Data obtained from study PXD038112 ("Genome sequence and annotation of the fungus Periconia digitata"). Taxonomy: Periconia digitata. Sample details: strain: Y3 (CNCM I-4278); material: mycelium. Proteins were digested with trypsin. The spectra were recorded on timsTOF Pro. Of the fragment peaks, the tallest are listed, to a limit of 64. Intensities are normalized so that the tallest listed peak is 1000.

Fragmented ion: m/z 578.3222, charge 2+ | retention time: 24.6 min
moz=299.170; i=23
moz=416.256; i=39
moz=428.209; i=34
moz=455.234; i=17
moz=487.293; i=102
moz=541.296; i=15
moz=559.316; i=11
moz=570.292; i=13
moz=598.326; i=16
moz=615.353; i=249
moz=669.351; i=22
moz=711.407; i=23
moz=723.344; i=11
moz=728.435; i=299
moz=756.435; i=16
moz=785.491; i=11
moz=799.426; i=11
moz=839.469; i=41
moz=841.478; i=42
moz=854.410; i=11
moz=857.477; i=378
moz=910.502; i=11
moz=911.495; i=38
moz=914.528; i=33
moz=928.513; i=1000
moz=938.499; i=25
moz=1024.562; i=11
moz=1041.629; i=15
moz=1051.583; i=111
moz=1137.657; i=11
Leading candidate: NIAELQAQLR
Confidence: high, 99%
Formula: C49H86N16O16 | Calculated monoisotopic mass: 1154.6408 Da | Precursor mass error: -9.4 ppm | Intensity explained: 87% | From protein: Tyrosine--tRNA ligase (PDIGIT_LOCUS8394, A0A9W4XKI3) | Organism: Periconia digitata | Observed mass: 1154.630 Da | Order not fixed by the main ion series: N1-I2, Q8-R10
Peaks accounted for: 928.51: y8 | 857.48: y7 | 728.44: y6 | 615.35: y5 | 487.29: y4 | 839.47: y7-H2O | 416.26: y3 | 911.50: y8-NH3 | 428.21: b4 | 299.17: b3 | 711.41: y6-NH3 | 669.35: b6 | 598.33: y5-NH3 | 541.30: b5 | 1024.56: y9-NH3 | 910.50: y8-H2O